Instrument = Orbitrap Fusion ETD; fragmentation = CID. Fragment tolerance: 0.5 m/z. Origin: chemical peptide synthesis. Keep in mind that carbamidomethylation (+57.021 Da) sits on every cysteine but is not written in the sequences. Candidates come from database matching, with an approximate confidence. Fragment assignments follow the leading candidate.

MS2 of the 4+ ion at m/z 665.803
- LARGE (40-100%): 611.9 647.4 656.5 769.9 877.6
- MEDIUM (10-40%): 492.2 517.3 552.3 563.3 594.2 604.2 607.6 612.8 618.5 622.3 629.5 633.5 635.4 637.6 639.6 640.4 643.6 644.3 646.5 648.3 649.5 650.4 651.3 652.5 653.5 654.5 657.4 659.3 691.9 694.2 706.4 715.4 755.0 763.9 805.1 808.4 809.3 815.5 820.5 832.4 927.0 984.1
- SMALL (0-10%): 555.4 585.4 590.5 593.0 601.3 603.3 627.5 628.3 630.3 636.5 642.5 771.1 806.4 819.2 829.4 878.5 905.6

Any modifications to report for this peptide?
No, there is none to report.

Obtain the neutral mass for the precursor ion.
In daltons, 2659.183, from (m/z − 1.00728) × 4.

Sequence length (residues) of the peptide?
Residues: 25.

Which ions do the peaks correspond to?
492.2 is y5, 563.3 is y6 +A, 694.2 is y7 +M, 808.4 is y8 +N, 763.9 is y15 2+, 832.4 is y16 2+ +H, 769.9 is y22 3+, 517.3 is b4, 659.3 is b6 +AA, 706.4 is b13 2+, 820.5 is b15 2+ +PM, 877.6 is b16 2+ +N, 927.0 is b17 2+ +V, 984.1 is b18 2+ +N, 656.5 is b18 3+, 809.3 is y8 isotope

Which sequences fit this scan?
SEHYAAPQLHGYGPMNVNMAAHHGA
Match confidence: very strong

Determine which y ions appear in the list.
y5, y6, y7, y8, y15, y16 and y22.

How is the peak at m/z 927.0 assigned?
Ion b17 2+ is the peak at m/z 927.0: the first 17 residues (SEHYAAPQLHGYGPMNV), charge 2+.

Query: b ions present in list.
b4, b6, b13, b15, b16, b17 and b18.